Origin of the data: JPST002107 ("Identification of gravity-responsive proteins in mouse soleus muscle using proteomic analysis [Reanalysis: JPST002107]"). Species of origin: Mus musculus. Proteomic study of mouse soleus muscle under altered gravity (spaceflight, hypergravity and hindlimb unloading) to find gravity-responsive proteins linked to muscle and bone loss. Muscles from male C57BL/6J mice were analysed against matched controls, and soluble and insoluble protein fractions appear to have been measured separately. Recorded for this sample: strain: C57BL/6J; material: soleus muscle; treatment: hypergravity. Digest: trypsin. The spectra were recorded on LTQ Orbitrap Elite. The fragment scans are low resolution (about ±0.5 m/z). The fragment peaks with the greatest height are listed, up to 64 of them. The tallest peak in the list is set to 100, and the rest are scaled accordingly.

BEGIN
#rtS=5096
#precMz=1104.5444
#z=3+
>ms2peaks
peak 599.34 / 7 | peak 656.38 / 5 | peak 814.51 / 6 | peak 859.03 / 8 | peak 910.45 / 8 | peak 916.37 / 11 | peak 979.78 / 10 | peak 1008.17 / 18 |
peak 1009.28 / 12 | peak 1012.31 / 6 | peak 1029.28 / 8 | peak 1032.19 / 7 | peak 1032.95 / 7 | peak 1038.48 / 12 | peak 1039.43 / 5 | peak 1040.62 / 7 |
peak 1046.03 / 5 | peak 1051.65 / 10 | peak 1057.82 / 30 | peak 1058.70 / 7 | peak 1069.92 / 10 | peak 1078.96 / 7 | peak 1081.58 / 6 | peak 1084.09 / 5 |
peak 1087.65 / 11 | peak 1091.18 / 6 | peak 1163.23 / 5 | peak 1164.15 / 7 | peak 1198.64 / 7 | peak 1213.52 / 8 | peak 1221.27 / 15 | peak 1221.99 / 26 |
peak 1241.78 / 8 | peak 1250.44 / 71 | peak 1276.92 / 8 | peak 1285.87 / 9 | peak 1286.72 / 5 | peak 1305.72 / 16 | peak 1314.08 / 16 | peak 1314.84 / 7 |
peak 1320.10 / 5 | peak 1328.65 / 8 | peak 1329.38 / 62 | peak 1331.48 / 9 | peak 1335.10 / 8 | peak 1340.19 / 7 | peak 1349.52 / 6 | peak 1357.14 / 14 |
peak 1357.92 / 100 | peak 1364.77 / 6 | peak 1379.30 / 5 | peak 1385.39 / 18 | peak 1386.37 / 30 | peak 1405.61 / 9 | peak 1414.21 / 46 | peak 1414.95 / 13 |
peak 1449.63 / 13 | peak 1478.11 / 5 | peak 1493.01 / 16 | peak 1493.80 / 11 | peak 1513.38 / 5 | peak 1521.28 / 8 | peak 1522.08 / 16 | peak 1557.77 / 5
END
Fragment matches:
- 916.37: y16^2+
- 1008.17: y18^2+
- 1057.82: y19^2+
- 1221.27: y22^2+
- 1314.08: y24^2+
- 1357.14: y25^2+
- 1521.28: y28^2+
- 599.34: b6
- 1198.64: b12
- 1305.72: b25^2+
- 1081.58: b11-H2O
What it could be:
#1 AAQSQLSQGDLVVAIDGVNTDTMTH[+57.0215]LEAQNK (speculative)
#2 AAQSQLSQGDLVVAIDGVNTDTM[+57.0215]THLEAQNK (speculative)
#3 AAQSQLSQGDLVVAIDGVNTD[+57.0215]TMTHLEAQNK (speculative)
#4 AAQSQLSQGDLVVAID[+57.0215]GVNTDTMTHLEAQNK (speculative)
Same sequence; the site is what is uncertain.
Measured neutral mass: 3310.611 Da